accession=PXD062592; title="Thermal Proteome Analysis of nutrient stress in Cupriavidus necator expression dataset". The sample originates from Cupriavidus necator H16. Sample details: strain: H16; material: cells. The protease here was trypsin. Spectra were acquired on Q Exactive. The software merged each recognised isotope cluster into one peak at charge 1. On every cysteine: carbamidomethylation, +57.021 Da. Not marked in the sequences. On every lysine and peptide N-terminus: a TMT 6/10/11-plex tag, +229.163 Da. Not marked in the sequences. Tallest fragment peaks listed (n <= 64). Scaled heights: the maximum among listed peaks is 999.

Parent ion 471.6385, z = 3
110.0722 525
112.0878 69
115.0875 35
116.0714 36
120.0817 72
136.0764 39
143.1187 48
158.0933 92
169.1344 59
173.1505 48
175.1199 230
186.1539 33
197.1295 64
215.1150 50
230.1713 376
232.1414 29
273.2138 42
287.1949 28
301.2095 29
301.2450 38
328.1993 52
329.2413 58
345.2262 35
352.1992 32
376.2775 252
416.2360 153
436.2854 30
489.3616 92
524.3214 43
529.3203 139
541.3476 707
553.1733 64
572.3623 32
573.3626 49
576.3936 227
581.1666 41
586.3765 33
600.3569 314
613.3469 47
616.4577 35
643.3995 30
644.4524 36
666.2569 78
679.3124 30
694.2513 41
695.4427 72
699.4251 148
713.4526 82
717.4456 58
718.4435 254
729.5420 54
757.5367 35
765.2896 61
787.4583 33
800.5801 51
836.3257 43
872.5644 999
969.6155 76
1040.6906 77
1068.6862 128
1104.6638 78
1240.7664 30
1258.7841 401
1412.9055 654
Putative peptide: GKLDPVLGR [70%] or GKLDPVIGR [25%]
Measured neutral mass: 1411.894 Da
Fragment matches under the best match:
y1: 175.12
y2: 232.14
y3: 345.23
y5: 541.35
b1: 287.19
b2: 644.45
b3: 757.54
b4: 872.56
b5: 969.62
b6: 1068.69
y1-NH3: 158.09
y2-NH3: 215.12
y3-NH3: 328.20
y5-NH3: 524.32
a2: 616.46
a3: 729.54
a6: 1040.69
p: 1412.91
internal KLD: 586.38
Imm-R-NH3: 112.09
cleaved tag: 230.17